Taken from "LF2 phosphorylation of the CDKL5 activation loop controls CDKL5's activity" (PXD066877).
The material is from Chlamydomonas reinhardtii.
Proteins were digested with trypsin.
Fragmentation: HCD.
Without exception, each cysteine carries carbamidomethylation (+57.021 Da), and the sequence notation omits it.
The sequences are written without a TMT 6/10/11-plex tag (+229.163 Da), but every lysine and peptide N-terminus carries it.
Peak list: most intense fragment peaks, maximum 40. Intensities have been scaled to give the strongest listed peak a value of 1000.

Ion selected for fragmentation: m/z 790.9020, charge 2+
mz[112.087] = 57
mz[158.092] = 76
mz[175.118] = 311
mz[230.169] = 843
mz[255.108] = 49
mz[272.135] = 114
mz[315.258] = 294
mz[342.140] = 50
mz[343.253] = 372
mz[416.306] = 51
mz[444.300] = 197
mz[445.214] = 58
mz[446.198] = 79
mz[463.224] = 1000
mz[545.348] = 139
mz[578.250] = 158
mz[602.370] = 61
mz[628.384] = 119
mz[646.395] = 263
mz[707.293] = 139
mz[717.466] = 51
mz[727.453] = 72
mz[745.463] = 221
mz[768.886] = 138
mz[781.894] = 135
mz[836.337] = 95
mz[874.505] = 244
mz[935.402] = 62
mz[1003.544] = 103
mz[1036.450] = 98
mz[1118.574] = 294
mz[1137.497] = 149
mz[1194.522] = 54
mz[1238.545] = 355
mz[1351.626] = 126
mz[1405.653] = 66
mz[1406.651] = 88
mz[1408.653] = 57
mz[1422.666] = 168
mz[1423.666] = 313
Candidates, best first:
1) LTTTVEEDSSNR | 99%
Modified residues: only the fixed ones | Monoisotopic mass: 1579.7892 Da | Precursor error: +0.1 ppm | Source protein: Dynein regulatory complex protein 10 (DRC10, A8J0N6) | Location: 117-128 | Neutral mass: 1579.789 Da | Order not fixed by the main ion series: S9-N11
Fragment annotation:
mz[112.087] = 57 imm(R-NH3)
mz[158.092] = 76 y1-NH3
mz[175.118] = 311 y1
mz[230.169] = 843 whole tag
mz[255.108] = 49 none
mz[272.135] = 114 y2-NH3
mz[315.258] = 294 a1
mz[342.140] = 50 none
mz[343.253] = 372 b1
mz[416.306] = 51 a2
mz[444.300] = 197 b2
mz[445.214] = 58 y4-H2O
mz[446.198] = 79 y4-NH3
mz[463.224] = 1000 y4
mz[545.348] = 139 b3
mz[578.250] = 158 y5
mz[602.370] = 61 none
mz[628.384] = 119 b4-H2O
mz[646.395] = 263 b4
mz[707.293] = 139 y6
mz[717.466] = 51 a5
mz[727.453] = 72 b5-H2O
mz[745.463] = 221 b5
mz[768.886] = 138 none
mz[781.894] = 135 precursor-H2O++
mz[836.337] = 95 y7
mz[874.505] = 244 b6
mz[935.402] = 62 y8
mz[1003.544] = 103 b7
mz[1036.450] = 98 y9
mz[1118.574] = 294 b8
mz[1137.497] = 149 y10
mz[1194.522] = 54 none
mz[1238.545] = 355 y11
mz[1351.626] = 126 none
mz[1405.653] = 66 none
mz[1406.651] = 88 none
mz[1408.653] = 57 none
mz[1422.666] = 168 none
mz[1423.666] = 313 none